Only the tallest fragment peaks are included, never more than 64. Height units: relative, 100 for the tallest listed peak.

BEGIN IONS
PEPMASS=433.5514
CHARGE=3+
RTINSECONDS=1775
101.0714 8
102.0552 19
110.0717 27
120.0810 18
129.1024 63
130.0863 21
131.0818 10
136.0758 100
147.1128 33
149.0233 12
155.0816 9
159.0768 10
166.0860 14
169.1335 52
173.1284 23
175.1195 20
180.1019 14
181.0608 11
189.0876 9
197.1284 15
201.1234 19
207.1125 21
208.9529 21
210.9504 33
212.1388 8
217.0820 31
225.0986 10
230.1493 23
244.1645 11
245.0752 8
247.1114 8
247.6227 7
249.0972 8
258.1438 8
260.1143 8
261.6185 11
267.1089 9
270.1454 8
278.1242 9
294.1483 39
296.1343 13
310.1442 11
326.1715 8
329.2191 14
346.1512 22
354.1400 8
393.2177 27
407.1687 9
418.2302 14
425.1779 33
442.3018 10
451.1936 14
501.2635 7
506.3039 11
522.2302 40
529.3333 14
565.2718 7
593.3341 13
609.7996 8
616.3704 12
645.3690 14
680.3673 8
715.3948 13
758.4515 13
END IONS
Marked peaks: 102.0552 -> imm E, 110.0717 -> imm H, 129.1024 -> y1-H2O, 130.0863 -> y1-NH3, 131.0818 -> a2, 147.1128 -> y1, 159.0768 -> b2, 230.1493 -> y2-CH4SO, 261.6185 -> b5++, 278.1242 -> b3-H2O, 294.1483 -> y2, 296.1343 -> b3, 310.1442 -> b6++, 329.2191 -> y3-CH4SO, 354.1400 -> internal SHE, 393.2177 -> y3, 407.1687 -> b4-H2O, 425.1779 -> b4, 442.3018 -> y4-CH4SO, 451.1936 -> internal SHEP, 506.3039 -> y4, 522.2302 -> b5, 529.3333 -> y5-CH4SO, 593.3341 -> y5, 616.3704 -> y6-CH4SO, 680.3673 -> y6
Best candidate: ASHEPPSSLVM[Oxidation]K
Confidence: confident, 99%
Runners-up: nothing close
Modifications: oxidation on M11; Chemical formula: C55H91N15O19S; Precursor mass error: -1.0 ppm; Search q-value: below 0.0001; Taxon: Drosophila melanogaster; Neutral mass: 1297.632 Da

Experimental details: The analysed material came from Drosophila melanogaster. Digested with trypsin. MS2 spectra: HCD, acquired on Q Exactive.